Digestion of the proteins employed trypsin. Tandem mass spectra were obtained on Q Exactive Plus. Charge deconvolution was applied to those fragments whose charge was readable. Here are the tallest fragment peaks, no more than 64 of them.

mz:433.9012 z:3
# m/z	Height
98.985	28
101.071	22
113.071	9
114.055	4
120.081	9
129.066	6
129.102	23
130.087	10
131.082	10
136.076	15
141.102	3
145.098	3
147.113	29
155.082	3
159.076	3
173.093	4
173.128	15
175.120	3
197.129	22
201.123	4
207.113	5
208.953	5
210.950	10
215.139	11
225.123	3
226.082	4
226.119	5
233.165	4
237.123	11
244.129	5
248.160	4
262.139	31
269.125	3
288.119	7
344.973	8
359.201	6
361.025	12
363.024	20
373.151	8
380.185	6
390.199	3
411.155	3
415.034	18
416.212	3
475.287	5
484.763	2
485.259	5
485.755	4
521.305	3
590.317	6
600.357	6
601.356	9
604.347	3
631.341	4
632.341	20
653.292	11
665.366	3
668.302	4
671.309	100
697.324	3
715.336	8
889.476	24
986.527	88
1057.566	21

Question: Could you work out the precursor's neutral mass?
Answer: It comes to 1298.682 Da, via (m/z − 1.00728) × 3.

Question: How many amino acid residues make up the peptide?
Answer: Number of residues: 12.

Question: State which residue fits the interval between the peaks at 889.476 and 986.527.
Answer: Delta = 97.051; match: proline (P) (residue mass 97.053).

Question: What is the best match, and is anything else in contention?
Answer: EIAPGNKDINTK (confidence 99%)

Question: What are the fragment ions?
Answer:
129.10 y1-18
130.09 y1-17
147.11 y1
173.09 y3-17^2
215.14 a2
225.12 b2-18
226.12 internal APG
248.16 y2
269.13 internal PGN
475.29 y4
484.76 y9-18^2
485.26 y9-17^2
590.32 y5
889.48 y8
986.53 y9
1057.57 y10

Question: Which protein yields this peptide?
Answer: Carboxypeptidase regulatory-like domain-containing protein (SAMN05444388_104406, A0A1M5N398), residues 36 to 47.